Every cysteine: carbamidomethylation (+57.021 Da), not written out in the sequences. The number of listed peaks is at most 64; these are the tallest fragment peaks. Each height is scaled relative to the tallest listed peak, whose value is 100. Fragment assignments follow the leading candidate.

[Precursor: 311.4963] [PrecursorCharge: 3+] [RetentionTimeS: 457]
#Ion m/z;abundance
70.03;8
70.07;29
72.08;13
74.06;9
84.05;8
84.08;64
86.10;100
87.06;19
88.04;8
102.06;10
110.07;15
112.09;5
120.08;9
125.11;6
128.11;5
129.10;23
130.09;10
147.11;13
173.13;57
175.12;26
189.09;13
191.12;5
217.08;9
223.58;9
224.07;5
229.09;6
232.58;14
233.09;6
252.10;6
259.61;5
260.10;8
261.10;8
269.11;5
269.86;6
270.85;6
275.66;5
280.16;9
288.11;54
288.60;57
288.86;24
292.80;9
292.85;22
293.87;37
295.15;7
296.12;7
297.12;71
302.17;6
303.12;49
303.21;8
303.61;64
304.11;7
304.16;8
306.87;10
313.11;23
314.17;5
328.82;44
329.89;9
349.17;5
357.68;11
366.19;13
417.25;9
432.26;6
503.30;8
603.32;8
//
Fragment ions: 74.06 y1++ | 84.05 E-H2O immonium | 84.08 K-NH3 immonium | 86.10 L/I immonium | 87.06 N immonium | 88.04 D immonium | 102.06 E immonium | 112.09 R-NH3 immonium | 129.10 y1-H2O+ | 130.09 y1-NH3+ | 147.11 y1+ | 173.13 a2+ | 302.17 y5++ | 303.21 y2+ | 357.68 y6-H2O++ | 417.25 y3+ | 603.32 y5+
ID: LSEADNRK
ID confidence: 80%
Precursor neutral mass: 931.467 Da

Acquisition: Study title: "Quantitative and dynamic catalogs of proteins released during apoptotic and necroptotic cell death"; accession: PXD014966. The sample under study is from Homo sapiens. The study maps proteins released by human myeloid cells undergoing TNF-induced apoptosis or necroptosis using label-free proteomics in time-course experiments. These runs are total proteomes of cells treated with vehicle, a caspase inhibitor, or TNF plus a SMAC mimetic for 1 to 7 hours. Sample conditions: treatment: vehicle (DMSO); time: 7 h; method: label-free. Cleavage enzyme: trypsin. The technique used to fragment the peptides was HCD.